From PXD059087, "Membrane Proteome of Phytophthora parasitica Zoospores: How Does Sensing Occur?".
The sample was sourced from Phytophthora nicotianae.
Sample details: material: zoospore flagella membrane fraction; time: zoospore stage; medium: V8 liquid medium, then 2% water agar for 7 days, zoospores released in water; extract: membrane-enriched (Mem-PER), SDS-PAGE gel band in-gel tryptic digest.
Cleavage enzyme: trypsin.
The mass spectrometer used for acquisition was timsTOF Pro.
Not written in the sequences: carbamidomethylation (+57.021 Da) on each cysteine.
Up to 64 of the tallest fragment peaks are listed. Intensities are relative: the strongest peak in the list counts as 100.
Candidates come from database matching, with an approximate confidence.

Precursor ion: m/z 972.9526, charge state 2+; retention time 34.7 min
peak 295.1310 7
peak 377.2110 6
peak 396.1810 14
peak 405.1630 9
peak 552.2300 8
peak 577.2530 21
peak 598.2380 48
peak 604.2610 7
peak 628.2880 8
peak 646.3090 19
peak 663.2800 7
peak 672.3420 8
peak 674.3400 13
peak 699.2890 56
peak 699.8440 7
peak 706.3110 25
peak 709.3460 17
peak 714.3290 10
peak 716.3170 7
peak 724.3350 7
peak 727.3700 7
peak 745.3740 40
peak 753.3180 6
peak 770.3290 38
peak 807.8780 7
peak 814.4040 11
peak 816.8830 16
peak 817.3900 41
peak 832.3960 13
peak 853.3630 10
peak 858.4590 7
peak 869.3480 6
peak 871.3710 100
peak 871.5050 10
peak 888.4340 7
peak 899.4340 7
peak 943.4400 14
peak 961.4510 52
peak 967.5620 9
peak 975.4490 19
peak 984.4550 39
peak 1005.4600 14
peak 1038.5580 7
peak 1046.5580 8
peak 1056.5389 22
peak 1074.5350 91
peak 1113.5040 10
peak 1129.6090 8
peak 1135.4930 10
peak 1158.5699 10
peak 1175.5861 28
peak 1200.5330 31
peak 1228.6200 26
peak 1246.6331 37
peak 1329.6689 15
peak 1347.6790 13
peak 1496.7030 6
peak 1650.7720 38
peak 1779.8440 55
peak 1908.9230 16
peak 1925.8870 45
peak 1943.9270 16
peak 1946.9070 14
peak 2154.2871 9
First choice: TQLSTDVSEITATSDTFE
ID confidence: 0.99
Modifications: none; Calculated monoisotopic mass: 1943.8848 Da; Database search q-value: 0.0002; Precursor neutral mass: 1943.891 Da; Order taken from the database: T1-D6, S14-D15, F17-E18
Labelled peaks: 295.1310 = y2 +FE, 396.1810 = y3 +T, 598.2380 = y5 +SD, 699.2890 = y6 +T, 770.3290 = y7 +A, 871.3710 = y8 +T, 984.4550 = y9 +I, 1113.5040 = y10 +E, 1200.5330 = y11 +S, 646.3090 = b6, 745.3740 = b7 +V, 832.3960 = b8 +S, 961.4510 = b9 +E, 1074.5350 = b10 +I, 1175.5861 = b11 +T, 1246.6331 = b12 +A, 1347.6790 = b13 +T, 1650.7720 = b16 +SDT, 853.3630 = y8-H2O, 628.2880 = b6-H2O, 727.3700 = b7-H2O, 814.4040 = b8-H2O, 943.4400 = b9-H2O, 1056.5389 = b10-H2O, 1158.5699 = b11-NH3, 1228.6200 = b12-H2O, 1329.6689 = b13-H2O, 1779.8440 = b17-H2O, 405.1630 = internal-TSDT